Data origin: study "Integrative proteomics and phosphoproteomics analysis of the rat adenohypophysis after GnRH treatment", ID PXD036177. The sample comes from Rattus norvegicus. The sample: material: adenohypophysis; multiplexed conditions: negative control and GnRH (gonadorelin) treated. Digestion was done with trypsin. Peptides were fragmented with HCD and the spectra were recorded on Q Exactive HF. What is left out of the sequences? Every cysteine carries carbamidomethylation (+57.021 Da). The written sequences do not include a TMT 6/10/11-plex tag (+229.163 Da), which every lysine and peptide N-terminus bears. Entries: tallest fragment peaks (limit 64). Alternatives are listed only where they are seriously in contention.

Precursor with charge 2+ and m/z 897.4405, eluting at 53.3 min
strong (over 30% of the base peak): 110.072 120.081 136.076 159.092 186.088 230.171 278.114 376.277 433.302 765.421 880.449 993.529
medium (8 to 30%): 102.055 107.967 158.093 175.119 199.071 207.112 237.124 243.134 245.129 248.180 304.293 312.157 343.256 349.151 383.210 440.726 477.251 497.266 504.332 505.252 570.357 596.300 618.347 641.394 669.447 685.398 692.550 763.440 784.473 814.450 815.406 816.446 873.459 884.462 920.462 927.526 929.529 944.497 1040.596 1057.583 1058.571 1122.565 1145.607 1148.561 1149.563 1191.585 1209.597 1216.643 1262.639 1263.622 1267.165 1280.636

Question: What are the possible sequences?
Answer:
1) QM(+15.99)LFDLESAYNAF	almost certain, 99%

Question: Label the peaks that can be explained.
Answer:
mz,ion
237.124,y2
618.347,b3
765.421,b4
880.449,b5
993.529,b6
1122.565,b7
1209.597,b8
1280.636,b9
816.446,b5-64
929.529,b6-64
1058.571,b7-64
1145.607,b8-64
1191.585,b8-18
1216.643,b9-64
1262.639,b9-18
1263.622,b9-17
349.151,int(AYN)
102.055,immonium E
120.081,immonium F
136.076,immonium Y
230.171,whole tag

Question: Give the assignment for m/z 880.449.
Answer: Identity of m/z 880.449: b5 - the first 5 residues (QMLFD), charge 1+.

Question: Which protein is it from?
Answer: Vacuolar protein sorting-associated protein 28 homolog (Vps28, B5DEN9), residues 210 to 222 (other genes whose proteins hold it: 1).

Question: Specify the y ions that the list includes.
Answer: y2.

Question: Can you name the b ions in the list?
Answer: b3, b4, b5, b6, b7, b8 and b9.